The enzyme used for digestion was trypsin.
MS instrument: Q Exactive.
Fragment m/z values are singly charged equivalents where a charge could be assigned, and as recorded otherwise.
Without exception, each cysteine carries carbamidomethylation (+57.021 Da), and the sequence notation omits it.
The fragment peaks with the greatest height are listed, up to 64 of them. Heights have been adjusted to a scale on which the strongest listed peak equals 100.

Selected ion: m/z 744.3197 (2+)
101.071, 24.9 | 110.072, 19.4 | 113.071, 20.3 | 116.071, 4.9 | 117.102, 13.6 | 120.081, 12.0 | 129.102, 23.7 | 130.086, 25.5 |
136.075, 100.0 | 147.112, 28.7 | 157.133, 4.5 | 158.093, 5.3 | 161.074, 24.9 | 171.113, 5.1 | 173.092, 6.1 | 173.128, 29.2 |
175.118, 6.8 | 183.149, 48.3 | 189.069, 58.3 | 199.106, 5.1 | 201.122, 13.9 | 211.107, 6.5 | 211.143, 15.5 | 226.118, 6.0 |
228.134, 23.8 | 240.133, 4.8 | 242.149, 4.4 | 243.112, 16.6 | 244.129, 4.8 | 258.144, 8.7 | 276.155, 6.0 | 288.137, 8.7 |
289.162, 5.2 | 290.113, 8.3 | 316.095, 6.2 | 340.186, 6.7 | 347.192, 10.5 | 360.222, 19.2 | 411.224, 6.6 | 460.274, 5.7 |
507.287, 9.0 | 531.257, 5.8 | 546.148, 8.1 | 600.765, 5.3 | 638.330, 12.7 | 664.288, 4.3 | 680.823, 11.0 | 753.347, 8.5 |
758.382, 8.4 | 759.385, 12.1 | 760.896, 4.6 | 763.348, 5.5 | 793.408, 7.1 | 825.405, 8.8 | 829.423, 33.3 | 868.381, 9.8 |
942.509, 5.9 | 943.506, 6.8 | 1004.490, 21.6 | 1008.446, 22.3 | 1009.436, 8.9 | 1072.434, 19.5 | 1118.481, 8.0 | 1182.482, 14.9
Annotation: 101.071 [Imm-Q], 120.081 [Imm-F], 129.102 [y1-H2O], 130.086 [y1-NH3], 147.112 [y1], 161.074 [a2], 189.069 [b2], 288.137 [b3], 360.222 [y4], 507.287 [y5], 638.330 [y6], 753.347 [y7], 868.381 [y8], 1008.446 [y10-CH4SO], 1072.434 [y10], 1182.482 [y11-H2O]
Top candidate: GMVQGM(ox)DDMFGGVK
Estimated probability: 0.99
Calculated monoisotopic mass: 1486.6255 Da; Mass error: -0.4 ppm; Bond coverage: 9 of 13; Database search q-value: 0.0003; Residues whose order the peaks leave open: G1-M2, G5-M6, G11-V13